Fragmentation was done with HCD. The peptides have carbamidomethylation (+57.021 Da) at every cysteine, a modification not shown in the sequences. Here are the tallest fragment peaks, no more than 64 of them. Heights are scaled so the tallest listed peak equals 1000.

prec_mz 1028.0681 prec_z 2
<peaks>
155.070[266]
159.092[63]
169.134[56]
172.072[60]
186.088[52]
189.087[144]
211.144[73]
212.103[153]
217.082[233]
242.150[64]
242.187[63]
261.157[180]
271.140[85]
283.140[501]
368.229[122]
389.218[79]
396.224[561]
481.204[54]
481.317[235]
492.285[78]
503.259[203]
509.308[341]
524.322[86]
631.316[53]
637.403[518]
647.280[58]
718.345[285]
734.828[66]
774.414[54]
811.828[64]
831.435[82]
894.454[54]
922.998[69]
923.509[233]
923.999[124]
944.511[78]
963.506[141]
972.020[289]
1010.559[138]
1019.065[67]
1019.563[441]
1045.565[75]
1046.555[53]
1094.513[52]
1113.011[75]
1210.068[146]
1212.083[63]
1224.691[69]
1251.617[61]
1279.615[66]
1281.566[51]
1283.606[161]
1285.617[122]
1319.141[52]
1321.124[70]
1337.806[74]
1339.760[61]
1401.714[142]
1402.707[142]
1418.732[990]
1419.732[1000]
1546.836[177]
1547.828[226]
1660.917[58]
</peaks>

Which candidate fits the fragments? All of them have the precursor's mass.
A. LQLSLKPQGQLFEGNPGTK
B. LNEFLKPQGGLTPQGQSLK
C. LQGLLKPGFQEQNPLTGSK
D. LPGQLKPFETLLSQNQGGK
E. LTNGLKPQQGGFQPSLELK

D, which is LPGQLKPFETLLSQNQGGK.

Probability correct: 0.99
Assignments:
- internal GQ, 186.088
- b2, 211.144
- internal QL, 242.150
- internal LK, 242.187
- y3, 261.157
- internal PGQ, 283.140
- a4, 368.229
- y4, 389.218
- b4, 396.224
- a5, 481.317
- b5-NH3, 492.285
- y5, 503.259
- b5, 509.308
- internal PGQLK, 524.322
- y6, 631.316
- b6, 637.403
- y7, 718.345
- y8, 831.435
- y17++, 922.998
- y9, 944.511
- b9, 1010.559
- precursor-H2O++, 1019.065
- precursor-NH3++, 1019.563
- y10, 1045.565
- b11, 1224.691
- b12, 1337.806
- y13-NH3, 1401.714
- y13-NH3 isotope, 1402.707
- y13, 1418.732
- y13 isotope, 1419.732
- y14, 1546.836
- y14 isotope, 1547.828